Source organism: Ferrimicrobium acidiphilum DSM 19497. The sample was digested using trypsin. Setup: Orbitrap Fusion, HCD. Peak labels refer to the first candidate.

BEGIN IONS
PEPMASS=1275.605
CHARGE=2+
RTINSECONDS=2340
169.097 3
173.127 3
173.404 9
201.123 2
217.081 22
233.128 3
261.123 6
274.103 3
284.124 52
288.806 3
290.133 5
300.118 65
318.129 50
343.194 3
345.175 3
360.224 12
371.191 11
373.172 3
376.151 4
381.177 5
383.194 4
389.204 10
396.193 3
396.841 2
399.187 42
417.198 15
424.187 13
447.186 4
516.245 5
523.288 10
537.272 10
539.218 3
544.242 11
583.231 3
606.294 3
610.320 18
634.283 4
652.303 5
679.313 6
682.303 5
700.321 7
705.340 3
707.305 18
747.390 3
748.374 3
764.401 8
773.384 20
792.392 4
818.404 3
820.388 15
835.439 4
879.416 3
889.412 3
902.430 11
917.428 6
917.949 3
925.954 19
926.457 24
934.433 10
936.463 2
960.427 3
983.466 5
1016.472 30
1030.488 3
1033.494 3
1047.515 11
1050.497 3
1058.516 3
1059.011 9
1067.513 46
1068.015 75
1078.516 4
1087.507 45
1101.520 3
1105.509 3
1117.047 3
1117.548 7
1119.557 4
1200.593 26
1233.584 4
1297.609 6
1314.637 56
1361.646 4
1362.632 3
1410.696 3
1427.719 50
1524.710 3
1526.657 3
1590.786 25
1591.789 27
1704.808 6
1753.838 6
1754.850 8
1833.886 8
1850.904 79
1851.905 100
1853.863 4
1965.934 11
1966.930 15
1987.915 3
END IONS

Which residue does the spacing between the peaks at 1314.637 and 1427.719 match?
Delta = 113.082; match: leucine or isoleucine (L/I) (residue mass 113.084).

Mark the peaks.
360.22 (y3), 523.29 (y4), 610.32 (y5), 773.38 (y6), 902.43 (y7), 1016.47 (y8), 1087.51 (y9), 1200.59 (y10), 1314.64 (y11), 1427.72 (y12), 1590.79 (y13), 1753.84 (y14), 1850.90 (y15), 925.95 (y15²⁺), 1965.93 (y16), 983.47 (y16²⁺), 1067.51 (y18²⁺), 1117.05 (y19²⁺), 217.08 (b2), 318.13 (b3), 417.20 (b4), 700.32 (b7), 960.43 (b9), 343.19 (y3-NH3), 1297.61 (y11-NH3), 1410.70 (y12-NH3), 1833.89 (y15-NH3), 1058.52 (y18-H2O²⁺), 1059.01 (y18-NH3²⁺), 300.12 (b3-H2O), 399.19 (b4-H2O), 682.30 (b7-H2O), 290.13 (a3), 389.20 (a4), 169.10 (int PA), 173.13 (int TV-CO), 201.12 (int TV), 233.13 (int PY-CO), 261.12 (int PY), 284.12 (int PAD), 376.15 (int DPY), 381.18 (int PADP), 383.19 (int VPAD), 424.19 (int PYY), 447.19 (int ADPY), 537.27 (int PYYL), 539.22 (int DPYY), 544.24 (int PADPY), 707.31 (int PADPYY), 764.40 (int PYYLNL), 926.46 (y15²⁺ 13C), 1068.02 (y18²⁺ 13C), 1117.55 (y19²⁺ 13C), 1591.79 (y13 13C), 1754.85 (y14 13C), 1851.91 (y15 13C), 1966.93 (y16 13C)

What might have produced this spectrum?
- TDTVPADPYYLNLANEYSYNVK	0.99

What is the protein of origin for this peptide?
Heme-binding protein A (hbpA, A0A0D8FTQ9), residues 325 to 346.

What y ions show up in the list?
y3, y4, y5, y6, y7, y8, y9, y10, y11, y12, y13, y14, y15, y16, y18 and y19.

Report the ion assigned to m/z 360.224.
Peak m/z 360.224 -> y3: the last 3 residues (NVK), charge 1+.

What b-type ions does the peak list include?
b2, b3, b4, b7 and b9.